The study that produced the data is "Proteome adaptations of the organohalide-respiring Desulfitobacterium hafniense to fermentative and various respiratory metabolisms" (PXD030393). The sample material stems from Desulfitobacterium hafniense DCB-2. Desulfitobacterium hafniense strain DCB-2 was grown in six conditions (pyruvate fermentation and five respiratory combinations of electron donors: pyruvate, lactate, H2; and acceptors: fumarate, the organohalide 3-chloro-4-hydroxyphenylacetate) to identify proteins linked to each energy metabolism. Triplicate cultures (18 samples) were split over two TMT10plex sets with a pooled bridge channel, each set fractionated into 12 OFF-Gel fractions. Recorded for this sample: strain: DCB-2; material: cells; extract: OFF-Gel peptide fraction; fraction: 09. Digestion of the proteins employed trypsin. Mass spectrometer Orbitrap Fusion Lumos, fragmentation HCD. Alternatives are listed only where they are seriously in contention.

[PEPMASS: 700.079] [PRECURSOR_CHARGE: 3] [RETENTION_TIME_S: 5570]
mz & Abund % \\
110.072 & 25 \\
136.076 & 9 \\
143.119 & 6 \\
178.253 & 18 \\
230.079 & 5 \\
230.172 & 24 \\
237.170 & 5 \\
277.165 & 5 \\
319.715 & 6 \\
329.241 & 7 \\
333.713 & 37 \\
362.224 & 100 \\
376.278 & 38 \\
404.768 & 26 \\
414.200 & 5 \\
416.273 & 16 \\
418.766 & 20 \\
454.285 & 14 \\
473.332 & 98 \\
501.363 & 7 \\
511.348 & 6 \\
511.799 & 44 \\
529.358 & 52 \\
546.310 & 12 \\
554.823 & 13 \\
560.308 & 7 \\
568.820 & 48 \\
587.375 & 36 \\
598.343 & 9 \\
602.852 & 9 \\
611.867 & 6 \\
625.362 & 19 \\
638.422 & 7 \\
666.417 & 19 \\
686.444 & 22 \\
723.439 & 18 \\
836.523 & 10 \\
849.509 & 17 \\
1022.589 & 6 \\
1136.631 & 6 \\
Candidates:
1. [+229.1629]-VSLHGIADNLYVNPK[+229.1629], 0.99
Intensity explained: 87%
Cleavages seen: 14 of 14
Protein match: Stage 0 sporulation protein A homolog (Dhaf_3979, B8FSX6)
Residues: 261-275
Observed mass: 2097.215 Da
Stretches of unproven order: none
Fragment annotation:
b5++	362.224
y2	473.332
b3	529.358
b9++	568.820
b8++	511.799
y1	376.278
b4++	333.713
y3	587.375
immonium H	110.072
whole tag	230.172
y4	686.444
b6++	418.766
b4	666.417
b10++	625.362
b5	723.439
y5	849.509
b2	416.273
b7++	454.285
b6	836.523
immonium Y	136.076
a3	501.363
a4	638.422
b9-NH3++	560.308
b1	329.241
b8	1022.589
b9	1136.631
b3-H2O	511.348
IADN internal	414.200
y2++	237.170
DN internal	230.079